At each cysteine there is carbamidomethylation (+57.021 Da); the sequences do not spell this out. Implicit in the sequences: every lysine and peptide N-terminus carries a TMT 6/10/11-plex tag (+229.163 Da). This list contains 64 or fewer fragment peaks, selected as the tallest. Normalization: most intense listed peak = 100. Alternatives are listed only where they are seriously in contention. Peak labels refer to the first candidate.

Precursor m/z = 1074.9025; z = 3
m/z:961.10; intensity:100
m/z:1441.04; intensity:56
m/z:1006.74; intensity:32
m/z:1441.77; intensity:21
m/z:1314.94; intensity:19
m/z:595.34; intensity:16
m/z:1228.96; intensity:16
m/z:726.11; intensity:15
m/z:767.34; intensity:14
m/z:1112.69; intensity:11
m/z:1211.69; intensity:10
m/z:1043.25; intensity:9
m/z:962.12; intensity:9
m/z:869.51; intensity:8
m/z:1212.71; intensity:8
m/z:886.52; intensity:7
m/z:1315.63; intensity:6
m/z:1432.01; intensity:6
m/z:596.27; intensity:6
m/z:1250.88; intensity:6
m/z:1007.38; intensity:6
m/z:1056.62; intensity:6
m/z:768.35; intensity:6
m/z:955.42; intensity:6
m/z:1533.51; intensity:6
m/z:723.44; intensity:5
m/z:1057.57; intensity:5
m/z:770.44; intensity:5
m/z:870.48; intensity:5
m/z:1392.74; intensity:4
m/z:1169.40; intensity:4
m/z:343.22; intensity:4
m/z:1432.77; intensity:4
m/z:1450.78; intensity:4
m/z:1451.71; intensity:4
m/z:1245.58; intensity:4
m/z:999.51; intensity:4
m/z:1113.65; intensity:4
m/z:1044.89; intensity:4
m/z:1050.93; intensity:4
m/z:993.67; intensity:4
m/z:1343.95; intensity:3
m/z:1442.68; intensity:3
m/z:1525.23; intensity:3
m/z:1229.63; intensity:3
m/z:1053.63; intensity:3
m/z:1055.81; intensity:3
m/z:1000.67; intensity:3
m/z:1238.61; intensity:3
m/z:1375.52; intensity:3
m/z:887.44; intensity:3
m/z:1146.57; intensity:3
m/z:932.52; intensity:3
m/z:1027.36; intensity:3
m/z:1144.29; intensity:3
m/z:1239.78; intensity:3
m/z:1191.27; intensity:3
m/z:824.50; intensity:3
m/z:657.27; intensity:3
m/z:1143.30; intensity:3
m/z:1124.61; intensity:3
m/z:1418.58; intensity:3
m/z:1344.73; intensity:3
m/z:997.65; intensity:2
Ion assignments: 595.34 = y4, 767.34 = y6, 1450.78 = y10, 726.11 = y10(2+), 1006.74 = y15(2+), 1250.88 = y19(2+), 1343.95 = y21(2+), 1441.04 = y23(2+), 961.10 = y23(3+), 343.22 = b1, 723.44 = b5, 886.52 = b6, 999.51 = b7, 1112.69 = b8, 1211.69 = b9, 1228.96 = b18(2+), 1314.94 = b20(2+), 869.51 = b6-NH3, 596.27 = y4 isotope, 768.35 = y6 isotope, 870.48 = b6-NH3 isotope, 887.44 = b6 isotope, 1113.65 = b8 isotope, 1212.71 = b9 isotope, 1451.71 = y10 isotope
Plausible peptides:
1. LPPGEYILVPSTFEPNKDGDFCIR | 0.99
Mods: only the fixed ones
Calculated mass: 3221.6837 Da
Precursor mass error: +0.6 ppm
Share of listed intensity explained: 68%
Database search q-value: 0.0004
Organism: Homo sapiens

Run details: The sample analysed here came from Homo sapiens. The sample: fraction: 17. The protease here was trypsin. Setup: Orbitrap Fusion Lumos, CID. Low-resolution MS/MS; allow 0.5 m/z on fragment masses.